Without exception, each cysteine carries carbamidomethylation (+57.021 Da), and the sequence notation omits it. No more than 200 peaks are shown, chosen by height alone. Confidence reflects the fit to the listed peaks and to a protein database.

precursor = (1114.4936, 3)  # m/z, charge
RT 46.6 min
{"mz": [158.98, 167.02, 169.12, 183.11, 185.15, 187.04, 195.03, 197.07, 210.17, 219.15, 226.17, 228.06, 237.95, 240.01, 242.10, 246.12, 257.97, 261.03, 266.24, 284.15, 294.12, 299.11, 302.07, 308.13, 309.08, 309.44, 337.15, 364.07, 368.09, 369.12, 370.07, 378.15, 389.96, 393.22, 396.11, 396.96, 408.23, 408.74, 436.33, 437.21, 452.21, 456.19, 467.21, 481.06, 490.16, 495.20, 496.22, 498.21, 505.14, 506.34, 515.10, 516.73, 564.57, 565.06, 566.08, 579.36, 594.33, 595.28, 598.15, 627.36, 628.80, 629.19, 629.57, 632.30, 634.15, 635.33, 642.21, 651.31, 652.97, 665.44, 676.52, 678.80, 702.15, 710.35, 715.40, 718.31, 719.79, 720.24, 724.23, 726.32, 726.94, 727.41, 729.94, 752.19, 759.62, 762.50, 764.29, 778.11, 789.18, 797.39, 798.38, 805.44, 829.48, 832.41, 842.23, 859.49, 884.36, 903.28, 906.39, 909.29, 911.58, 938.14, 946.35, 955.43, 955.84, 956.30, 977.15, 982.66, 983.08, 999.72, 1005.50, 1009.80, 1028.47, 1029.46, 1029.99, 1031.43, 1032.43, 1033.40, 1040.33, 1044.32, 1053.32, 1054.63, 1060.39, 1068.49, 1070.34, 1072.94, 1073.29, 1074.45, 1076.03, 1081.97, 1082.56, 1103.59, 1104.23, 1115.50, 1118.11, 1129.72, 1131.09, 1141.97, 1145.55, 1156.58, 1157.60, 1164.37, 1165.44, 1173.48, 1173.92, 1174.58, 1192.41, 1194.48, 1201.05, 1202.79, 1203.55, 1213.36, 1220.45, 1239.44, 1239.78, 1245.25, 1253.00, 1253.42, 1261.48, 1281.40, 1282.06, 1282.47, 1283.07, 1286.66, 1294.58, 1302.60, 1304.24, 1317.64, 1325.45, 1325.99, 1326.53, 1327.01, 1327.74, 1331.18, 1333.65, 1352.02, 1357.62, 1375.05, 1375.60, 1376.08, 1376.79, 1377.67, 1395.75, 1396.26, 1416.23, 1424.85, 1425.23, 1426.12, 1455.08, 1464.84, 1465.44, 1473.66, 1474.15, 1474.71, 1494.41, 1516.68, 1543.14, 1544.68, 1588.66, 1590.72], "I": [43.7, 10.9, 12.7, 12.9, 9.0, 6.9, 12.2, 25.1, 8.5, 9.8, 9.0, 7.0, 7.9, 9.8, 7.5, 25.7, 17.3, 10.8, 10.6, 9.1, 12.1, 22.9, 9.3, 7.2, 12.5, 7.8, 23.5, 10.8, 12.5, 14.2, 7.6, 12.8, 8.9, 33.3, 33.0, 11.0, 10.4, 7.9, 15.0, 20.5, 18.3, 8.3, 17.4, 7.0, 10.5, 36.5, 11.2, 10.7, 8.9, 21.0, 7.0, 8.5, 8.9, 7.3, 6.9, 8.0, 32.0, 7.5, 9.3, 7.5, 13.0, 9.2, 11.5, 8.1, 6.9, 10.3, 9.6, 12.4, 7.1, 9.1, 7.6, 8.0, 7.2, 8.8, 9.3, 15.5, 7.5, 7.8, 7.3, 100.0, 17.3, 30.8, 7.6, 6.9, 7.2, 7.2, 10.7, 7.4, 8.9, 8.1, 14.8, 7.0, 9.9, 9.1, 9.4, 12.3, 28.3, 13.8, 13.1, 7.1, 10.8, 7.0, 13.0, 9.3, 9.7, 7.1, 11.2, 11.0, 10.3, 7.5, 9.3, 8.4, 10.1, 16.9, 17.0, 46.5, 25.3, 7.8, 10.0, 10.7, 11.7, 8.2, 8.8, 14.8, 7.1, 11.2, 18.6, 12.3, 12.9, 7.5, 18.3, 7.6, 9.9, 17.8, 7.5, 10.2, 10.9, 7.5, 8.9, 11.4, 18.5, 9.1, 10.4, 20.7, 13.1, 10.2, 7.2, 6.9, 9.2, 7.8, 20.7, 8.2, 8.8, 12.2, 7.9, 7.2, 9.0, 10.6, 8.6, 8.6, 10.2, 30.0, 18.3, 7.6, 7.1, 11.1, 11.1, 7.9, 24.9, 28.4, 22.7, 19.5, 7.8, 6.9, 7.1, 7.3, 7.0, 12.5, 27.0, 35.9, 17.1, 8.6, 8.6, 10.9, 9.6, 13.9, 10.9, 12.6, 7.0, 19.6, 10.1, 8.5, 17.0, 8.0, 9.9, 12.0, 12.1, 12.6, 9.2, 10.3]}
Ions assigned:
m/z 246.12: y2
m/z 393.22: y3
m/z 506.34: y4
m/z 635.33: y5
m/z 798.38: y6
m/z 1028.47: y8
m/z 1156.58: y9
m/z 1588.66: y13
m/z 1282.47: y22++
m/z 1375.05: y24++
m/z 1424.85: y25++
m/z 158.98: b2
m/z 726.32: b14++
m/z 1157.60: b22++
m/z 228.06: y2-H2O
m/z 299.11: b4-H3PO4
m/z 396.11: b5-H3PO4
m/z 495.20: b6-H3PO4
m/z 594.33: b7-H3PO4
m/z 720.24: b15-H3PO4++
m/z 1426.12: b27-H3PO4++
m/z 946.35: y16++ or b26+++
m/z 496.22: b6-H3PO4 isotope
m/z 595.28: b7-H3PO4 isotope
Peptide: SAAS[+79.9663]PVVSSMPERASESSSEEKDDYEIFVK - fairly high / S[+79.9663]AASPVVSSMPERASESSSEEKDDYEIFVK - very low
Mods: phosphorylation on S4
Elemental formula: C138H218N35O57PS
Bond coverage: 13 of 29
From protein: Protein SON (SON, P18583)
Protein positions: 1766-1795
Protein's organism: Homo sapiens
Measured neutral mass: 3340.459 Da
Residues whose order the peaks leave open: S1-A2, A3-P5, V7-S8, S9-A14, S15-S17, S18-E21, V29-K30

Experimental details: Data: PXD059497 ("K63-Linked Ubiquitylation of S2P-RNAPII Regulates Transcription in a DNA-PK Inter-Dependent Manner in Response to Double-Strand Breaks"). Origin (species): Homo sapiens. Experimental condition: strain: U2OS; material: cell lysate immunoprecipitate; treatment: untreated control; antibody: control IgG; extract: immunoprecipitation, on-bead digestion. The proteins underwent trypsin digestion. Instrument = Orbitrap Fusion Lumos; fragmentation = HCD. Fragment tolerance: 0.5 m/z.